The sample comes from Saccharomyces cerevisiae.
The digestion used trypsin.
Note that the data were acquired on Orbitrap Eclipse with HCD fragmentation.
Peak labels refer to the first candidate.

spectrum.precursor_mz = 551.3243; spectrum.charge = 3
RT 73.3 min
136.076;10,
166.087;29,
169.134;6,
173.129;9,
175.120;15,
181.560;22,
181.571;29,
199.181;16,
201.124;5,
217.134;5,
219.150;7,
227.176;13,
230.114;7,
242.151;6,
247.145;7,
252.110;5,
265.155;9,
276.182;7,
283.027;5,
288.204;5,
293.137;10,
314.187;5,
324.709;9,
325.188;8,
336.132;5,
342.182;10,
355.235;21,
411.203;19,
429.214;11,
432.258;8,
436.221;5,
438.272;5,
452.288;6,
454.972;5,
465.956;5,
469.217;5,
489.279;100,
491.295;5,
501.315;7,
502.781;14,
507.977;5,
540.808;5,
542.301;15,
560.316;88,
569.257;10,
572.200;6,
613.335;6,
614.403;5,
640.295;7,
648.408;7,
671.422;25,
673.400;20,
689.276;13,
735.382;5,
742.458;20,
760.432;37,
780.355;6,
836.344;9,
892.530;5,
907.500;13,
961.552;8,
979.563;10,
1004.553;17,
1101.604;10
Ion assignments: 173.129 internal SL-CO; 175.120 y_1; 199.181 a_2; 201.124 internal SL; 227.176 b_2; 242.151 internal LQ; 325.188 internal QPV; 342.182 internal PPF; 355.235 b_3; 429.214 internal PPFS; 432.258 y_3; 438.272 internal LQPV; 452.288 b_4; 489.279 y_4; 502.781 y_9^2+; 542.301 y_5-H2O; 560.316 y_5; 613.335 internal PPFSLA; 648.408 b_6; 673.400 y_6; 760.432 y_7; 892.530 b_8; 907.500 y_8; 961.552 b_9-H2O; 979.563 b_9; 1004.553 y_9; 1101.604 y_10
Suggested sequence: LLQPVPPFSLAGSK(+42.01)R
Confidence in the match: 99%
Modifications: acetylation on K14
Calculated mass: 1650.9457 Da
Matched intensity: 58%
Backbone bonds with an ion: 12 of 14
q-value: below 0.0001
Organism: Saccharomyces cerevisiae
Residues the ladder does not order: S13-K14